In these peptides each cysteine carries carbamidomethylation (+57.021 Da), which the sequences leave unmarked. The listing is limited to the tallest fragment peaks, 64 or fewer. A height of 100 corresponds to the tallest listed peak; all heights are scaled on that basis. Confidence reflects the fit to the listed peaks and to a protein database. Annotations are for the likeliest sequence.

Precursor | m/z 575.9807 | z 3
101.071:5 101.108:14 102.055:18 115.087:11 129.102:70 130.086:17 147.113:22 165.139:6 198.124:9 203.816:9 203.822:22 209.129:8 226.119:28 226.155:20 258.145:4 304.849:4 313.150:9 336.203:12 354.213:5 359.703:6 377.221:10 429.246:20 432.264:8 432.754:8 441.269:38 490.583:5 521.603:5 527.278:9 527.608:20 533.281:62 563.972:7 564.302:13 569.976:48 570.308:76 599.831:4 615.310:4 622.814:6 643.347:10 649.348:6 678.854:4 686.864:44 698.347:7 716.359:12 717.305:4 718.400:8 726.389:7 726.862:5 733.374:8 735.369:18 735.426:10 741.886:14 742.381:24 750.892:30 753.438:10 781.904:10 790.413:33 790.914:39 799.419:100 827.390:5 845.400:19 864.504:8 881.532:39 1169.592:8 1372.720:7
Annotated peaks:
| m/z | ion |
|---|---|
| 101.071 | immonium Q |
| 101.108 | a1 |
| 102.055 | immonium E |
| 129.102 | y1-H2O |
| 130.086 | y1-NH3 |
| 147.113 | y1 |
| 198.124 | internal PQ-CO |
| 209.129 | b2-NH3 |
| 226.119 | internal PQ |
| 226.155 | b2 |
| 258.145 | y2-NH3 |
| 313.150 | internal PQS |
| 336.203 | b3-H2O |
| 354.213 | b3 |
| 429.246 | y4 |
| 432.754 | y8-NH3²⁺ |
| 441.269 | y8²⁺ |
| 533.281 | y15³⁺ |
| 569.976 | precursor-H2O³⁺ |
| 570.308 | precursor-NH3³⁺ |
| 599.831 | y11²⁺ |
| 615.310 | b6 |
| 643.347 | y12²⁺ |
| 649.348 | b12²⁺ |
| 686.864 | y13²⁺ |
| 698.347 | b7-H2O |
| 716.359 | b7 |
| 726.389 | b14²⁺ |
| 741.886 | y14-H2O²⁺ |
| 742.381 | y14-NH3²⁺ |
| 750.892 | y14²⁺ |
| 781.904 | b15-NH3²⁺ |
| 790.413 | b15²⁺ |
| 790.914 | b15²⁺ iso1 |
| 799.419 | y15²⁺ |
| 827.390 | b8-H2O |
| 845.400 | b8 |
| 864.504 | y8-NH3 |
| 881.532 | y8 |
| 1169.592 | b11 |
| 1372.720 | y13 |
Possible peptides:
- KPQSSSTEPARKPGQK (near certain)
Modifications: none
Theoretical neutral mass: 1724.9169 Da
Precursor mass error: +1.9 ppm
Backbone bonds with an ion: 12 of 15
Taxon: Homo sapiens
Neutral mass: 1724.920 Da

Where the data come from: The material is from Homo sapiens. Digested with trypsin. These are HCD spectra.